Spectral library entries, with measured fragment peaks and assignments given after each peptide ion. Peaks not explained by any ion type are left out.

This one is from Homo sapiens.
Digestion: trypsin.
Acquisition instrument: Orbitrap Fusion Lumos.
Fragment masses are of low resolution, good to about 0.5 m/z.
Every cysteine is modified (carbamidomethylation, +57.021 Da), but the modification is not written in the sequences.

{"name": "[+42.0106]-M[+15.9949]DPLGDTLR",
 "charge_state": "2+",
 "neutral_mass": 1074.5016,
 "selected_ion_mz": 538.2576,
 "masses": [175.12, 190.06, 305.09, 386.24, 389.27, 561.32, 562.27, 674.42, 771.48, 772.39, 886.51, 887.40],
 "heights": [194, 792, 126, 213, 191, 543, 146, 269, 999, 406, 432, 149],
 "annotation": ["y1", "b1", "b2", "y7²⁺", "y3", "y5", "y5+i", "y6", "y7", "y7+i", "y8", "y8+i"]}
Confidence in the match: almost certain